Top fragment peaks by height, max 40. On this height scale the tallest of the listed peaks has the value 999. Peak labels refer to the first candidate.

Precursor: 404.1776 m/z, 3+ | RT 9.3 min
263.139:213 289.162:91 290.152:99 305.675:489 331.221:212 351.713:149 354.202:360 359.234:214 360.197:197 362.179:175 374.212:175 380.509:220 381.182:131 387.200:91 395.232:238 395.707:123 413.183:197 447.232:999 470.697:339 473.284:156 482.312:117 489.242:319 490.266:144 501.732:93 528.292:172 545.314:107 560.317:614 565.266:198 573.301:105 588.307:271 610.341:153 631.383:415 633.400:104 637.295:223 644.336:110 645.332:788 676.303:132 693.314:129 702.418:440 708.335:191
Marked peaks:
y7^2 470.697
y6^2 413.183
y5-H2O 676.303
y6-CH4SO^2 381.182
y4^2 290.152
Assignment: GNVDMDM(+15.99)KER 80% / GNVDM(+15.99)DMKER 10%
Source protein: Bactofilin BacO (bacO, Q1D3H1); Protein positions: 117-126; Precursor neutral mass: 1209.511 Da

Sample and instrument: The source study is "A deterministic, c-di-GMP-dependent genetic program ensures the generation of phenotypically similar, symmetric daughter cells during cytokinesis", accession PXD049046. Organism of origin: Myxococcus xanthus. Sample conditions: material: cells; treatment: biotin 100 µM and cephalexin 35 µg/ml; time: 4 h; medium: 1% CTT liquid medium; extract: streptavidin enrichment of biotinylated proteins, on-bead tryptic digest. The protein sample was treated with trypsin for digestion. How were the spectra acquired? On Orbitrap Exploris 480, using HCD.